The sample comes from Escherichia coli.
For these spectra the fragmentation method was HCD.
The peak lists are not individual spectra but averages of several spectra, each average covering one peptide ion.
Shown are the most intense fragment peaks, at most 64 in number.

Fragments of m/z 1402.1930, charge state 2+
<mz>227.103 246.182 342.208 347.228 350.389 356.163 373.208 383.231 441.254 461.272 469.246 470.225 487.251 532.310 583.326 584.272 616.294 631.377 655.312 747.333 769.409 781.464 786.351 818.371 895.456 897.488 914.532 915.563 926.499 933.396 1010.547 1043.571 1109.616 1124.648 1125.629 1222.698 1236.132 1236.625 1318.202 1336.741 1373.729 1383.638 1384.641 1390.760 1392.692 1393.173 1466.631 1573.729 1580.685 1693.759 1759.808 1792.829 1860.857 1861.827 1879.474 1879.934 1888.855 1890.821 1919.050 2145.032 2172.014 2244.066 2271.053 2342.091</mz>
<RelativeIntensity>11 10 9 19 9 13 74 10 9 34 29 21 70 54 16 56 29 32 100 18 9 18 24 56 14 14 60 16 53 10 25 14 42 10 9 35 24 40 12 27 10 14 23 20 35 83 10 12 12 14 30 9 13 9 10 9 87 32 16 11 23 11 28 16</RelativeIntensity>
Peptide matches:
1. AMEAPLRQIVLNC[Cysteinyl]GEEP[Oxidation]SVVANTVK | very high, 99%
Mods: cysteinylation on C13 and oxidation on P17
Formula: C117H199N33O40S3
Bond coverage: 11 of 24
Protein: Chaperonin GroEL (groEL, P0A6F5)
Protein positions: 446-470
Species: Escherichia coli
Peaks accounted for:
246.182	y2
347.228	y3
461.272	y4
532.310	y5
631.377	y6
769.409	b7
1010.547	b9
1109.616	b10
1222.698	b11
1236.625	y22 2+
1336.741	b12